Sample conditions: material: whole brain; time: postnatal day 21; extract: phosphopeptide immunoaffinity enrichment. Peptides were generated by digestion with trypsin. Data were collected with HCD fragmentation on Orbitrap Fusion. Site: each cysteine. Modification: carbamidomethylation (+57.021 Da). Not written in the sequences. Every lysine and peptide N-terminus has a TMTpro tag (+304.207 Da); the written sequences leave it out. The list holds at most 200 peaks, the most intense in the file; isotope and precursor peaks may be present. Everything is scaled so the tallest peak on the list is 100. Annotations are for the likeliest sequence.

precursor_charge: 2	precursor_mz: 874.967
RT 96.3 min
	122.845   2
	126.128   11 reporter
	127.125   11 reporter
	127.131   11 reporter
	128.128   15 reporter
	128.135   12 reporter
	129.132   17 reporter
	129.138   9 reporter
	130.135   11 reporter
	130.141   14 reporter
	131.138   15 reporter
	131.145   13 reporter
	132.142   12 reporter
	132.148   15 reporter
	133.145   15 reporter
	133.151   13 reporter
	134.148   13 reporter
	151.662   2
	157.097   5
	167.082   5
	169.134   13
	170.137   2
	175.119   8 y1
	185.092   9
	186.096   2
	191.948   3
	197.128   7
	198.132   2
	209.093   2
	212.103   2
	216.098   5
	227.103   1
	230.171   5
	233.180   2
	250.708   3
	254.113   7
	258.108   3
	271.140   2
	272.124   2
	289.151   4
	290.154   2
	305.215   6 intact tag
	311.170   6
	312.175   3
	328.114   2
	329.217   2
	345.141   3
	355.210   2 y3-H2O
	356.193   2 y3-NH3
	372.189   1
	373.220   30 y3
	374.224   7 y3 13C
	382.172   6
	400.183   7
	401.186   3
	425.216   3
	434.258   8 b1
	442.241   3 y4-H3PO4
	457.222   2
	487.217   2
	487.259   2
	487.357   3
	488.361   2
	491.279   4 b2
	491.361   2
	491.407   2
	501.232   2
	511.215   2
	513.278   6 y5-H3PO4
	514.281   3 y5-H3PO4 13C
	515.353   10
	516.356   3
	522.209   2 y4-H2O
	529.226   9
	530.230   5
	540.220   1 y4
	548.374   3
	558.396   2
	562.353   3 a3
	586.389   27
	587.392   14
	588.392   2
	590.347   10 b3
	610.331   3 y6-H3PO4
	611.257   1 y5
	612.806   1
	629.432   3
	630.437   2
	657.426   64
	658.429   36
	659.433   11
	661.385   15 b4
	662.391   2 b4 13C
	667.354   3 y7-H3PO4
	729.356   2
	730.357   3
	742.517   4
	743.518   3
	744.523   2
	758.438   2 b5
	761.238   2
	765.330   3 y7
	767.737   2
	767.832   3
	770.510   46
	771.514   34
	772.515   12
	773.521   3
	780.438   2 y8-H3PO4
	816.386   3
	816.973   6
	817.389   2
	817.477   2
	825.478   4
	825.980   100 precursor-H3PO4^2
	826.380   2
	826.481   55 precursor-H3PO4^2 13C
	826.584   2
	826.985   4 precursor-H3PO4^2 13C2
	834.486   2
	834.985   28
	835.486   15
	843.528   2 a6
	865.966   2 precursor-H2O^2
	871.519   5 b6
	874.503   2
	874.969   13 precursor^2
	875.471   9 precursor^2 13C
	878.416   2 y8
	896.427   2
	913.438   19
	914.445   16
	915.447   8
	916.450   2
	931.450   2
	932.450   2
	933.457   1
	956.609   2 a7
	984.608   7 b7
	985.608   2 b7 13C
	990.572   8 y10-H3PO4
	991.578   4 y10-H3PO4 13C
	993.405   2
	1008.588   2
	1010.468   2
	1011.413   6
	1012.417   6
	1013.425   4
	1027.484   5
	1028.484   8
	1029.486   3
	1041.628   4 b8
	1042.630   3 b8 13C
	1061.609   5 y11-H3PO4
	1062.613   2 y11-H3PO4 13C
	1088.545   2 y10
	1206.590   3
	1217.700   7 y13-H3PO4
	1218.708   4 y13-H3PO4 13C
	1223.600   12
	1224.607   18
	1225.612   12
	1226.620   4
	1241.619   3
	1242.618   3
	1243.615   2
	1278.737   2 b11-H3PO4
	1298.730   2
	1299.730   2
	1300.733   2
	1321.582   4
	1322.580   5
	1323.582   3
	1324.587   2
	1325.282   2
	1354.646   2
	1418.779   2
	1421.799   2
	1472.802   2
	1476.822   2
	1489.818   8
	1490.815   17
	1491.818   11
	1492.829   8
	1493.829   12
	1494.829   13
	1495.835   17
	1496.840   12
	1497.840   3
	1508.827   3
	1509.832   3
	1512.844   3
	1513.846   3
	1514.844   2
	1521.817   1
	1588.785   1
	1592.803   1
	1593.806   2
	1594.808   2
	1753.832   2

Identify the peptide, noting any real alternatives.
{"EGVAPLLGPAS(+79.97)PTR": 0.99}

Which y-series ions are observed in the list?
y1, y3, y4, y5, y7, y8 and y10.

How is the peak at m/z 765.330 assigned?
At m/z 765.330 the ion is y7, which denotes the last 7 residues (GPASPTR), charge 1+.

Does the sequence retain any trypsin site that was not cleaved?
No site was missed.

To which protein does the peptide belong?
Kinase (Itpkb, B2RXC2), residues 237 to 250.